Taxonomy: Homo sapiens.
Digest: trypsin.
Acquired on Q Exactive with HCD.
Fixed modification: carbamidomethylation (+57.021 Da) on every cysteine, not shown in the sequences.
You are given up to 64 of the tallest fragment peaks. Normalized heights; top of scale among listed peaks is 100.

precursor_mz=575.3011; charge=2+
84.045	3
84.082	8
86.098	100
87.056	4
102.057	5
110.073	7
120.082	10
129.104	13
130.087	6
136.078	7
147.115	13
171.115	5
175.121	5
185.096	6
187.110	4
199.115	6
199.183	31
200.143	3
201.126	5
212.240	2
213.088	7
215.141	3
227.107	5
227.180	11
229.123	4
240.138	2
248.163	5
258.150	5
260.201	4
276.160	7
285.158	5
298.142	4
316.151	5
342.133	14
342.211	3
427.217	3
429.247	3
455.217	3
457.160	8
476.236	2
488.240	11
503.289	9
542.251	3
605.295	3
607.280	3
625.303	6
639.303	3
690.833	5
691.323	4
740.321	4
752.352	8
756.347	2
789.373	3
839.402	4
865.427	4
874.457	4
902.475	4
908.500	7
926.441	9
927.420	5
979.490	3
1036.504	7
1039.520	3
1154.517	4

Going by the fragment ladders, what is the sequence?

The neutral mass is 1148.588 Da for the 2+ precursor at m/z 575.3011.

The y series is read from the C-terminus and starts from water plus a proton (19.018):
y1 147.115: +128.097 = K
y2 276.160: +129.045 = E
y4 476.236: +200.076 = perhaps A + E (order unknown)
y6 752.352: +276.116 = perhaps E + F (order unknown)
y7 865.427: +113.075 = L/I
y8 979.490: +114.063 = N
y9 1036.504: +57.014 = G
Step from the final y ion to the whole peptide (MH+): 113.09 = L/I

b series read N-terminus first; origin at a proton (1.007):
b2 171.115: +170.108 = perhaps A + V, or G + L/I (order unknown)
b3 285.158: +114.043 = N

What the steps support is LGNL<gap 276.116><gap 200.076>EK; they leave the rest open. I and L are not distinguished.

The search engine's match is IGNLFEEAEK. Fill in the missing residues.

The gap of 276.116 is FE, calculated 276.111.
The gap of 200.076 is EA, calculated 200.080.
Peptide mass: 1148.571 Da (calculated).

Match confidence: almost certain
Identified fragments:
- 147.115: y1 +K
- 276.160: y2 +E
- 476.236: y4 +EA
- 752.352: y6 +FE
- 865.427: y7 +L
- 979.490: y8 +N
- 1036.504: y9 +G
- 171.115: b2 +IG
- 285.158: b3 +N
- 129.104: y1-H2O
- 130.087: y1-NH3
- 258.150: y2-H2O
- 84.045: Imm-E-H2O
- 84.082: Imm-K-NH3
- 86.098: Imm-L/I
- 87.056: Imm-N
- 102.057: Imm-E
- 120.082: Imm-F